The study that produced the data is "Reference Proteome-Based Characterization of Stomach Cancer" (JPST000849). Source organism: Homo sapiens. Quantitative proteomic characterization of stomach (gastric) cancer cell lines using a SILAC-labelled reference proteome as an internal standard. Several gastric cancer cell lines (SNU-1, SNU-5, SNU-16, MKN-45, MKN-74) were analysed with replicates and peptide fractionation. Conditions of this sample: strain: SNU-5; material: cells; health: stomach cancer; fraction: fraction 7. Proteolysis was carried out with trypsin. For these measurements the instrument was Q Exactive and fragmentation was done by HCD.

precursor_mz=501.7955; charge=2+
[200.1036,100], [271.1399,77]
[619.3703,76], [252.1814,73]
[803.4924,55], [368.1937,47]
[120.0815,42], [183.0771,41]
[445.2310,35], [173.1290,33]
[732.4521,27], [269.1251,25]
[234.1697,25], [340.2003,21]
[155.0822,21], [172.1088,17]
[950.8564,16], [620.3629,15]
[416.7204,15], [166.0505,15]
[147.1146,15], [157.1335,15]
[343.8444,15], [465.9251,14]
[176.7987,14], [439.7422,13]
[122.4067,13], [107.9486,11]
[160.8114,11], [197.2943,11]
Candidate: AQALPNGVPK[Label:13C(6)15N(2)], probability 85%
Modified residues: a heavy SILAC label on K10 | Theoretical neutral mass: 1001.5749 Da | Bond coverage: 4 of 9 | Species: Homo sapiens | Precursor neutral mass: 1001.576 Da | Residues whose order the peaks leave open: A1-Q2, P5-V8, P9-K10
Peaks accounted for: 172.11 -> a2; 183.08 -> b2-NH3; 200.10 -> b2; 234.17 -> y2-H2O; 252.18 -> y2; 269.13 -> internal-PNG; 271.14 -> b3; 368.19 -> internal-PNGV; 619.37 -> y6; 732.45 -> y7; 803.49 -> y8